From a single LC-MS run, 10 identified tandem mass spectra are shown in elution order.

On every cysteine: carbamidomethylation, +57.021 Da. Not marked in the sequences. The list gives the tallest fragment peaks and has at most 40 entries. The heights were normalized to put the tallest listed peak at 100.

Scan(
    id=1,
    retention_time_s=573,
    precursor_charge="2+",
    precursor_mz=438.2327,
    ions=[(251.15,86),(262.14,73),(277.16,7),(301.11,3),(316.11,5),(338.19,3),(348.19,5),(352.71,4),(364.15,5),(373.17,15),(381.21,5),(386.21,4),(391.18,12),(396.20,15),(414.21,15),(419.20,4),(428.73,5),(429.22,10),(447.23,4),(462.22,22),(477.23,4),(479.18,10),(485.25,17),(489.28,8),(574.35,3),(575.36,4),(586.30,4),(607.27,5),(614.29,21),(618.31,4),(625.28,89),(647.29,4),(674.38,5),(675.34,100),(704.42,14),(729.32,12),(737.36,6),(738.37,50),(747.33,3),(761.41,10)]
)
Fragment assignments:
mz,ion
489.28,y4
618.31,y5
675.34,y6
Putative IDs:
1. TVGENISR [90%]
Mass error: +0.0 ppm | Stretches of unproven order: T1-V2, N5-R8
Likely interfering peptide: HIYAEDK/2 at m/z 438.22, with b2 251.15, y2 262.14, y3 391.18, b3 414.21, y4 462.22, b4 485.25, b5 614.29, y5 625.28, b6 729.32, y6 738.37

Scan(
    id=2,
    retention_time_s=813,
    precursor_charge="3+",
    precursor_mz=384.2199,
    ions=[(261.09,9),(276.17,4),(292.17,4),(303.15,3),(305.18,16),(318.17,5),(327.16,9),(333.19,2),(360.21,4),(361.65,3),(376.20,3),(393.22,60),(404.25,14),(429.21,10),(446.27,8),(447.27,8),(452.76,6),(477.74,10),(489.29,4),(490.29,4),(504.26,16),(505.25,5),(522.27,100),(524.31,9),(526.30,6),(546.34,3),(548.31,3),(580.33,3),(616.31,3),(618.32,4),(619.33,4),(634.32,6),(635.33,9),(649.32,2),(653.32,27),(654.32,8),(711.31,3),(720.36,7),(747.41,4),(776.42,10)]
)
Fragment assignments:
mz,ion
305.18,y3
404.25,y4
776.42,y8
452.76,y9²⁺
526.30,y10²⁺
634.32,b6
747.41,b7
616.31,b6-H2O
Putative IDs:
1. VFKGDSLVASK [99%]
Mass error: -1.3 ppm | Stretches of unproven order: G4-S6, A9-K11

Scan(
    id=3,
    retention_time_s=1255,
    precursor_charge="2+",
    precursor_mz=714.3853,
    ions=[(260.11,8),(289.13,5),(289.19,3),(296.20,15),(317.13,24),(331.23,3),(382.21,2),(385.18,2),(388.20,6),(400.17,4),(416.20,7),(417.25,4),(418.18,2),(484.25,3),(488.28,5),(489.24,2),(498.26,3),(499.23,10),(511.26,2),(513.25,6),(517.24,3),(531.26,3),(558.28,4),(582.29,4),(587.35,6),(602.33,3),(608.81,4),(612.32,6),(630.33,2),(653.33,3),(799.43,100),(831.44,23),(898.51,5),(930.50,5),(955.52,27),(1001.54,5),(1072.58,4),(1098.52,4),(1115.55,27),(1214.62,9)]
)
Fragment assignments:
mz,ion
831.44,y8
930.50,y9
1001.54,y10
1072.58,y11
498.26,b6
Putative IDs:
1. LGGQAAVPGVSGTWK [90%]
Mass error: -0.6 ppm | Stretches of unproven order: L1-Q4, P8-K15

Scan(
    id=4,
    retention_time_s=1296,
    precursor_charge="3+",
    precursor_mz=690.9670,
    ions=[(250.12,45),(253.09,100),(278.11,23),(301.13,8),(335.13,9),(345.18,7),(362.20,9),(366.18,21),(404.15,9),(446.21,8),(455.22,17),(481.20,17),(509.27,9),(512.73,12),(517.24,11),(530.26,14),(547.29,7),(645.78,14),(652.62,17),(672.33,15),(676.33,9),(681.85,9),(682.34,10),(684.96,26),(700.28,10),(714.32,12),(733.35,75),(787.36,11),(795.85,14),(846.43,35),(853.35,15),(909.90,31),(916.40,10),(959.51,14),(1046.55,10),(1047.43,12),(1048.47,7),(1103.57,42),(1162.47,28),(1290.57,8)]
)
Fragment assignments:
mz,ion
362.20,y3
509.27,y4
672.33,y5
787.36,y6
916.40,y7
1047.43,y8
1162.47,y9
1290.57,y10
645.78,y10²⁺
714.32,y11²⁺
795.85,y12²⁺
853.35,y13²⁺
909.90,y14²⁺
652.62,y15³⁺
253.09,b2
366.18,b3
481.20,b4
455.22,b7²⁺
512.73,b8²⁺
700.28,b11²⁺
345.18,y3-NH3
446.21,b7-H2O²⁺
684.96,p-H2O³⁺
301.13,int YH
Putative IDs:
1. DHLDYHKDMEDYFQSK [99%]
Mass error: +0.1 ppm | Stretches of unproven order: Q14-K16

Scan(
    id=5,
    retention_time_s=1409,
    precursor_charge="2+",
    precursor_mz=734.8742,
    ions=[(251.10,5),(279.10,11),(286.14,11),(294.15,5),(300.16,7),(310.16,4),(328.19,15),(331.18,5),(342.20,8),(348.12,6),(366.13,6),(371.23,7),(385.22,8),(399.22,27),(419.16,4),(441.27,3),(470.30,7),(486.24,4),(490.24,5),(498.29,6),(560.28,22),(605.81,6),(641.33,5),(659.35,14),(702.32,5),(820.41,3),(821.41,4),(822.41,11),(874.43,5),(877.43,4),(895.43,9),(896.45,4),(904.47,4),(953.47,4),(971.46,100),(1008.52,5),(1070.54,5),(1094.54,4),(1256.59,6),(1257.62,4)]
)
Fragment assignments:
mz,ion
490.24,y3
702.32,y5
971.46,y8
486.24,y8²⁺
1256.59,y11
328.19,b3
399.22,b4
498.29,b5
371.23,a4
286.14,int DAV
300.16,int LDA
Putative IDs:
1. VLDAVPTAPDWER [99%]
Mass error: -1.3 ppm | Stretches of unproven order: V1-L2, P6-A8, P9-D10, W11-R13

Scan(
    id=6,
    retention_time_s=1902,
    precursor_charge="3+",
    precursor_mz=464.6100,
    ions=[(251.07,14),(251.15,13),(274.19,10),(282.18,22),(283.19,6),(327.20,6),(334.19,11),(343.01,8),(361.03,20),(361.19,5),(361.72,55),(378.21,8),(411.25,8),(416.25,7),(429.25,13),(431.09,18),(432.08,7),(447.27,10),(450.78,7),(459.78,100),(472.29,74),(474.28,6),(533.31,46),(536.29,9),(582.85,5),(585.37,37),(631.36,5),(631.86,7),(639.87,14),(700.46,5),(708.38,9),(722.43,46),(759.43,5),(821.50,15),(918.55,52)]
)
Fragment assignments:
mz,ion
472.29,y4
585.37,y5
722.43,y6
361.72,y6²⁺
821.50,y7
411.25,y7²⁺
918.55,y8
459.78,y8²⁺
533.31,y9²⁺
582.85,y10²⁺
639.87,y11²⁺
327.20,b3
450.78,y8-H2O²⁺
631.36,y11-NH3²⁺
251.15,int HL
334.19,int PVH
361.19,int NVF
447.27,int PVHL
631.86,y11-NH3²⁺ isotope
Putative IDs:
1. LNVFPVHLPSLR [99%]
Mass error: -0.2 ppm | Stretches of unproven order: P9-R12

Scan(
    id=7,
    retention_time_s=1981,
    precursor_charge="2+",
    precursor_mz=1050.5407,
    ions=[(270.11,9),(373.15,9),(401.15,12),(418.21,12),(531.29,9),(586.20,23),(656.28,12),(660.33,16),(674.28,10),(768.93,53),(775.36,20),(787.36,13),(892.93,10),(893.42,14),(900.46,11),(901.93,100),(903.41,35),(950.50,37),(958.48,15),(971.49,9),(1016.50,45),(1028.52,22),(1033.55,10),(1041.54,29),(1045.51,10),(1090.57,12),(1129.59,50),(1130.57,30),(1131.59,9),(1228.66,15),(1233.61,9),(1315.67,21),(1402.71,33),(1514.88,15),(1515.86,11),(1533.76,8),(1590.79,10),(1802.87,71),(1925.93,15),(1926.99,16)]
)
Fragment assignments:
mz,ion
418.21,y3
531.29,y4
660.33,y5
775.36,y6
903.41,y7
1016.50,y8
1129.59,y9
1228.66,y10
1315.67,y11
1402.71,y12
1533.76,y13
1590.79,y14
1802.87,y16
901.93,y16²⁺
958.48,y17²⁺
971.49,b10
1925.93,b18
892.93,y16-H2O²⁺
893.42,y16-NH3²⁺
1041.54,p-H2O²⁺
270.11,int PDG
401.15,int PDGM
Putative IDs:
1. ALIPDGMSSVLLQDEINER [90%]
Mass error: +4.7 ppm | Stretches of unproven order: A1-L2, P4-D5, N17-E18

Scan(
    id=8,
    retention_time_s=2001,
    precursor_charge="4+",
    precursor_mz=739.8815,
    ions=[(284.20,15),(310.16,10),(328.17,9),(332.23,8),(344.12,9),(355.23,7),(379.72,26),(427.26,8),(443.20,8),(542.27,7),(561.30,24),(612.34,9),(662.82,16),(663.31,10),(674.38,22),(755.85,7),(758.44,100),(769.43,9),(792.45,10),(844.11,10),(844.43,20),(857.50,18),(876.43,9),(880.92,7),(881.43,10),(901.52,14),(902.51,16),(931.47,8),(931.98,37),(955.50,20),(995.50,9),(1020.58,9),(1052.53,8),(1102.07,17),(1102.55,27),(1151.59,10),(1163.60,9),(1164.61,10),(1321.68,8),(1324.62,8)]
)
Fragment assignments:
mz,ion
332.23,y3
758.44,y7
379.72,y7²⁺
857.50,y8
1020.58,y9
1321.68,y11
1052.53,y19²⁺
1102.07,y20²⁺
1151.59,y21²⁺
844.11,y23³⁺
427.26,b4
443.20,int VDPM
542.27,int PMVVD
612.34,int PTLDGK
Putative IDs:
1. VLVDPMVVDASGHTTIDWYVPTLDGKK [90%]
Mass error: -2.8 ppm | Stretches of unproven order: V1-D4, P5-M6, D9-I16, D17-W18, P21-D24, G25-K27
Likely interfering peptide: LIGAPPGYVGFDQGGLLTDAVR/3 at m/z 739.39, with b3 284.20, b4 355.23, y6 674.38, b8 769.43, y9 901.52

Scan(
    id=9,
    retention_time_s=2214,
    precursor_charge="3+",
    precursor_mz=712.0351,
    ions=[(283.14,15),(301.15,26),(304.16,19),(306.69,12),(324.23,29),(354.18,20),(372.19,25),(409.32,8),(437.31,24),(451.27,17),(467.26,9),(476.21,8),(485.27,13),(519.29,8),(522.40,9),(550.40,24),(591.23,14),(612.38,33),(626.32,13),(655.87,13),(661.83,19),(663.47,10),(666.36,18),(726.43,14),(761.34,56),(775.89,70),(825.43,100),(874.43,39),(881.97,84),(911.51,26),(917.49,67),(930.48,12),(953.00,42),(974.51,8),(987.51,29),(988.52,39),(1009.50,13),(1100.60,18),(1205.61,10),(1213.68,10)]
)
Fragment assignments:
mz,ion
451.27,y3
626.32,y10²⁺
661.83,y11²⁺
775.89,y13²⁺
825.43,y14²⁺
881.97,y15²⁺
917.49,y16²⁺
953.00,y17²⁺
988.52,y18²⁺
301.15,b4
372.19,b5
485.27,b6
283.14,b4-H2O
354.18,b5-H2O
467.26,b6-H2O
Putative IDs:
1. SAAAALVEVAVQRACADIYR [90%]
Mass error: -7.8 ppm | Stretches of unproven order: S1-A2, E8-V9, V11-D17, I18-R20
Likely interfering peptide: LPLLLLGLNGDER/2 at m/z 711.92, with y2 304.16, b3 324.23, b4 437.31, y4 476.21, b5 550.40

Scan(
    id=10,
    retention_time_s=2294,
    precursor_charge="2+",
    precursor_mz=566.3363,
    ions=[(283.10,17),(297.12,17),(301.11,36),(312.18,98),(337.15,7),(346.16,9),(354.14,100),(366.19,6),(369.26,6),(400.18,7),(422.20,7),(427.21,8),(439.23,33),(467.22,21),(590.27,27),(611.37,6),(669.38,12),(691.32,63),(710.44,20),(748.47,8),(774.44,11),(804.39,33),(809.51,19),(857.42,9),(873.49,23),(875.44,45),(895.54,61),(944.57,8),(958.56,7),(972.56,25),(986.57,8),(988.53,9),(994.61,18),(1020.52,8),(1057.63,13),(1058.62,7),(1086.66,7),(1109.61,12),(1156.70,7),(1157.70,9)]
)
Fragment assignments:
mz,ion
748.47,y6
895.54,y7
994.61,y8
366.19,b6²⁺
Putative IDs:
1. HVFLFSLLR [90%]
Mass error: -1.8 ppm | Stretches of unproven order: L4-S6, L7-R9
Likely interfering peptide: DGQVVIRPIMYIALTYDHR/4 at m/z 565.80, with b3 301.11, y2 312.18, b4 400.18, y3 427.21, y4 590.27, y5 691.32, y6 804.39, y7 875.44, b10 1109.61

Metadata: Source species: Myxococcus xanthus. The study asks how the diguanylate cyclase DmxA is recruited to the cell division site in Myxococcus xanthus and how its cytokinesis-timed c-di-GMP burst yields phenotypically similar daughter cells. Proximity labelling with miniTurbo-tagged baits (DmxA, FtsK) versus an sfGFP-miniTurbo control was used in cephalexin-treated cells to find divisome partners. Recorded for this sample: material: cells; treatment: biotin 100 µM and cephalexin 35 µg/ml; time: 4 h; medium: 1% CTT liquid medium; extract: streptavidin enrichment of biotinylated proteins, on-bead tryptic digest. enzyme=trypsin. Peptides were fragmented with HCD and the spectra were recorded on Orbitrap Exploris 480.